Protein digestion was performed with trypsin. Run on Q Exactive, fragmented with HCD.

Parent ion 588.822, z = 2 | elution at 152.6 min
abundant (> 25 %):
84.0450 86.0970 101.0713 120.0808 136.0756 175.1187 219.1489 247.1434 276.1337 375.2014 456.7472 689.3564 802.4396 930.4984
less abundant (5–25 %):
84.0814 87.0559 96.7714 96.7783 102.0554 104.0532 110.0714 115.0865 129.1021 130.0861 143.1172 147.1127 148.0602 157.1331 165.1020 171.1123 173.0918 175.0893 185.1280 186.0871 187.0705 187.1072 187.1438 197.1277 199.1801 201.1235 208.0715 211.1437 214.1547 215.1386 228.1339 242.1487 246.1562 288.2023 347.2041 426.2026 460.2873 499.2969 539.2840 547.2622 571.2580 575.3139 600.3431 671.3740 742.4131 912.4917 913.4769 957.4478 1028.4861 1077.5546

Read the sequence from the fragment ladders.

The precursor, m/z 588.822 with charge state 2+, has neutral mass 1175.629 Da.

y series | from C-terminus | start H2O + H+ (19.018):
y1 175.1187: +156.1009 = R
y2 246.1562: +71.0375 = A
y3 347.2041: +101.0479 = T
y4 460.2873: +113.0832 = L/I
y5 575.3139: +115.0266 = D
y6 689.3564: +114.0425 = N
y7 802.4396: +113.0832 = L/I
y8 930.4984: +128.0588 = Q
Intact peptide (MH+) less the final y ion: 246.14 = a gap that may be F + V (this step gives no order)

b ladder as read from the N-terminus, with a proton (1.007) as the base:
b2 247.1434: +246.1361 = a gap that may be F + V (this step gives no order)
b3 375.2014: +128.0580 = Q

Partial sequence: [gap 246.1361]QLNDLTAR. L stands for leucine or isoleucine, which have the same mass.

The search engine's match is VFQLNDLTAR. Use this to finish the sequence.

The gap of 246.1361 is VF, calculated 246.137.
Total: 1175.630 Da calculated, 1175.629 Da from the precursor.

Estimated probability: 99%
Marked peaks: 86.0970 is immonium L/I, 120.0808 is immonium F, 219.1489 is a2+, 802.4396 is y7+, 689.3564 is y6+, 930.4984 is y8+, 101.0713 is immonium Q, 456.7472 is y8-H2O++, 375.2014 is b3+, 247.1434 is b2+, 276.1337 is internal FQ, 175.1187 is y1+, 84.0450 is immonium Q-NH3, 913.4769 is b8-H2O+, 460.2873 is y4+, 347.2041 is y3+, 575.3139 is y5+, 173.0918 is internal TA, 246.1562 is y2+, 197.1277 is internal LT-H2O, 214.1547 is internal QL-CO, 242.1487 is internal QL, 215.1386 is internal LT, 912.4917 is y8-H2O+, 539.2840 is y9++, 228.1339 is internal LN, 187.1438 is internal LT-CO, 87.0559 is immonium N